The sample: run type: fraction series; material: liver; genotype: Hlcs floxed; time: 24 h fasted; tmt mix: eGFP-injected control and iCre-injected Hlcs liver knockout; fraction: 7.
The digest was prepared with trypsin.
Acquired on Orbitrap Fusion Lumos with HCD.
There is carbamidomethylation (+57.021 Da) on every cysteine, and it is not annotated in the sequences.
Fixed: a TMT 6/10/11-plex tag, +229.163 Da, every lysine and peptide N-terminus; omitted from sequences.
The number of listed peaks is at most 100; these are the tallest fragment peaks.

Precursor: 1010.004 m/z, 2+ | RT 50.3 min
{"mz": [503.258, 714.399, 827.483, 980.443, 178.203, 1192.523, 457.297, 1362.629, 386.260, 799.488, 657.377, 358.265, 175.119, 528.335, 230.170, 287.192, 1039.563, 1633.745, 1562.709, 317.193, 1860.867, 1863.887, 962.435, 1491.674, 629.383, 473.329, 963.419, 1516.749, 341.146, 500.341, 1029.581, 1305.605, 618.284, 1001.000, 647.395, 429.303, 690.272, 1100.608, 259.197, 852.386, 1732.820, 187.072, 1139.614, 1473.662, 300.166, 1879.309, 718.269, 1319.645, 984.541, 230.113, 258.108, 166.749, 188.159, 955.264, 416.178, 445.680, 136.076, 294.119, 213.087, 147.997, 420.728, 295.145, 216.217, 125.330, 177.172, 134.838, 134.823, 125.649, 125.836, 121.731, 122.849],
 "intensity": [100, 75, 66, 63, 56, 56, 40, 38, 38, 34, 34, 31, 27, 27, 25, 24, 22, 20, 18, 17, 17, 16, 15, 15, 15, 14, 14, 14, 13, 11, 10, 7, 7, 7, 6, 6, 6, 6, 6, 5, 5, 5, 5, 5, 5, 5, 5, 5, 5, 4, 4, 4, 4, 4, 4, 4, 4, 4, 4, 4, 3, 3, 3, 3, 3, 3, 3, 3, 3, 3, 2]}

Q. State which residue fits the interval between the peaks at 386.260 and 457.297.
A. The peaks are 71.037 apart, matching alanine (A) with residue mass 71.037.

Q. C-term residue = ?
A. Arginine, symbol R.

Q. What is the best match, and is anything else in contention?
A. GVAAEGLPDQYADGEAAR
Probability: 99%

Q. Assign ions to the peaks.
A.
175.12,y1+
317.19,y3+
503.26,y5+
618.28,y6+
852.39,y8+
980.44,y9+
1192.52,y11+
1305.61,y12+
1362.63,y13+
1491.67,y14+
1562.71,y15+
1633.75,y16+
1732.82,y17+
287.19,b1+
386.26,b2+
457.30,b3+
528.34,b4+
657.38,b5+
714.40,b6+
827.48,b7+
1039.56,b9+
1516.75,b13+
300.17,y3-NH3+
962.44,y9-H2O+
963.42,y9-NH3+
1473.66,y14-H2O+
259.20,a1+
358.27,a2+
429.30,a3+
500.34,a4+
629.38,a5+
799.49,a7+
1001.00,prec-H2O++
187.07,int(EG)
213.09,int(PD)
258.11,int(AEG)
341.15,int(PDQ)
690.27,int(PDQYAD)
136.08,immonium Y
230.17,intact tag